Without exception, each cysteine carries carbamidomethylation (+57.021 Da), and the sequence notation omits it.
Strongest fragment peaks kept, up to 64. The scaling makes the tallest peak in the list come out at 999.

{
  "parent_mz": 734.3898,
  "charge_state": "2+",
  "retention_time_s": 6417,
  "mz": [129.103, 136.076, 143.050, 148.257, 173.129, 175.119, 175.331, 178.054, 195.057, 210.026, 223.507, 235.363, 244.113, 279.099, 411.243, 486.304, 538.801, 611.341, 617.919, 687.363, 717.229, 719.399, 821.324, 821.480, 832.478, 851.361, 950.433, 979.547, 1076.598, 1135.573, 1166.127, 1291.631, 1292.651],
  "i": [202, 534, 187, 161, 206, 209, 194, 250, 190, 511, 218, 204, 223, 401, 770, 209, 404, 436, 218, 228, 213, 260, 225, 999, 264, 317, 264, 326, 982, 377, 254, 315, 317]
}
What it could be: {"YDLPFITDEVKK": "fairly high, 90%"}
Modified residues: none; Monoisotopic mass: 1466.7657 Da; Precursor mass error: -0.4 ppm; Share of listed intensity explained: 30%; Bond coverage: 5 of 11; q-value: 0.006; Protein's organism: Homo sapiens; Precursor neutral mass: 1466.765 Da
Assigned peaks: 719.399 [y6]; 832.478 [y7 +I]; 979.547 [y8 +F]; 1076.598 [y9 +P]; 538.801 [y9^2]; 279.099 [b2 +YD]; 129.103 [y1-18]; 136.076 [imm Y]

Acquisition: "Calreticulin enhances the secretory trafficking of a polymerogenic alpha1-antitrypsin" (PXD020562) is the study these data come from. Organism: Homo sapiens. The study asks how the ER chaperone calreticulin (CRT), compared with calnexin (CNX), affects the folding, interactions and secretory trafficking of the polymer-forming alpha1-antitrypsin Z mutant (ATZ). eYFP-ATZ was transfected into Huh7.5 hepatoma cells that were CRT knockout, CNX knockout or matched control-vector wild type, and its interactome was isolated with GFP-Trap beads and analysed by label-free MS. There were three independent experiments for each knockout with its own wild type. Experimental condition: strain: Huh7.5; material: hepatoma cells; treatment: transfected with eYFP-ATZ; extract: GFP-Trap pull-down of eYFP-ATZ. The digest was prepared with trypsin. Fragmentation method: HCD.